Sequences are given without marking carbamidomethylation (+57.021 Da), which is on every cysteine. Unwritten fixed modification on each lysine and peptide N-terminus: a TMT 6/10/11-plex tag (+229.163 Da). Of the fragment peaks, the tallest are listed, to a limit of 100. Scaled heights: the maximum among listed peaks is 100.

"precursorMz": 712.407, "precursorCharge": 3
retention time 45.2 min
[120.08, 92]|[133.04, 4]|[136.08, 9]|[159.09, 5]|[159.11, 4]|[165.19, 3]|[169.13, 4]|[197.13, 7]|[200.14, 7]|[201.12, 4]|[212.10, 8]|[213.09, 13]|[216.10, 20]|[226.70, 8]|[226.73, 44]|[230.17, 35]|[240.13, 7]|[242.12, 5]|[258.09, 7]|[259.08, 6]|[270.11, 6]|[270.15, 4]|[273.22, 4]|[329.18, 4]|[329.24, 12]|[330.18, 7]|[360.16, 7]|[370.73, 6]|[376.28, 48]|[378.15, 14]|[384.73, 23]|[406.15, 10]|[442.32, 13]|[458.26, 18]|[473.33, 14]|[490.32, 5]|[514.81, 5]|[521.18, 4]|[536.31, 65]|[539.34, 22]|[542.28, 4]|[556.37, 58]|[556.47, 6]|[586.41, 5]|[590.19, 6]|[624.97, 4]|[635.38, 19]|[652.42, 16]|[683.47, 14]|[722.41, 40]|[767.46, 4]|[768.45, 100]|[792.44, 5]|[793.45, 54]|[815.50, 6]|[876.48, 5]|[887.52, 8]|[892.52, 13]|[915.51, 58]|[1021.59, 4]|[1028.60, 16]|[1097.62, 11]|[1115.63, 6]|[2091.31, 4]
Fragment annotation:
  376.28 y1+ +K
  536.31 y2+ +C
  635.38 y3+ +V
  722.41 y4+ +S
  793.45 y5+ +A
  892.52 y6+ +V
  329.24 b1+ +V
  442.32 b2+ +I
  556.37 b3+ +N
  768.45 b5+ +PD
  915.51 b6+ +F
  1028.60 b7+ +L
  1115.63 b8+ +S
  539.34 b3-NH3+
  1097.62 b8-H2O+
  887.52 a6+
  201.12 int LS
  212.10 int NP
  213.09 int PD
  216.10 int SQ
  329.18 int LSQ
  360.16 int PDF
  120.08 imm. F
  133.04 imm. C(cam)
  230.17 cleaved tag
Proposed sequence: VINPDFLSQVASVCK
Confidence in the match: 99%
Other candidates: -
Mods: only the fixed ones
Formula: C90[13C]8H161N21[15N]2O27S
Theoretical neutral mass: 2134.1862 Da
Measured neutral mass: 2134.199 Da
Residues the ladder does not order: P4-D5

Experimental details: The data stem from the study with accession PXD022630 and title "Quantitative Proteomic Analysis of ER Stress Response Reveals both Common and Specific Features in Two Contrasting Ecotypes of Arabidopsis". Source organism: Arabidopsis thaliana. Proteolytic enzyme: trypsin. Run on Q Exactive, fragmented with HCD.